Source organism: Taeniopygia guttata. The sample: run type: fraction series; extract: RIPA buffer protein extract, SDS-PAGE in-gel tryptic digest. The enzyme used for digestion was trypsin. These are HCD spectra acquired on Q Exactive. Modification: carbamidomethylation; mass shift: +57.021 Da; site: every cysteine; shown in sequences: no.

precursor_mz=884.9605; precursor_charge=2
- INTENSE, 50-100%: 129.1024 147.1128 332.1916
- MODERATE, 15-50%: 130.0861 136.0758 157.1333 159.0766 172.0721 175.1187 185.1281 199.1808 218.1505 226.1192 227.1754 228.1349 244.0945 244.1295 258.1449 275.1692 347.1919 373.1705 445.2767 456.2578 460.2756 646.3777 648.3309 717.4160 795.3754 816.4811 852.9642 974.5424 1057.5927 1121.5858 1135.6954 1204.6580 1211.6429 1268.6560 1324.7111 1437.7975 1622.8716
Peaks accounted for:
129.1024,y1-H2O+
130.0861,y1-NH3+
147.1128,y1+
159.0766,b2+
258.1449,b3+
347.1919,y3+
373.1705,b4+
460.2756,y4+
646.3777,y6+
648.3309,b6+
717.4160,y7+
795.3754,b7+
816.4811,y8+
852.9642,precursor-CH4SO++
974.5424,y10+
1057.5927,y11-CH4SO+
1121.5858,y11+
1204.6580,y12-CH4SO+
1268.6560,y12+
Interpretation: SAVDKFM(+15.99)SAVASVLAEK
Estimated confidence: 99%
Mods: oxidation on M7
Calculated mass: 1767.9077 Da
Matched intensity: 53%
Protein match: Hemoglobin alpha, subunit D (HBAD, B5FXM1)
Position in protein: 123-139
Measured neutral mass: 1767.906 Da
Cleavage: one end was not made by the enzyme
Residues whose order the peaks leave open: S1-A2, S8-A9, S12-V13, A15-E16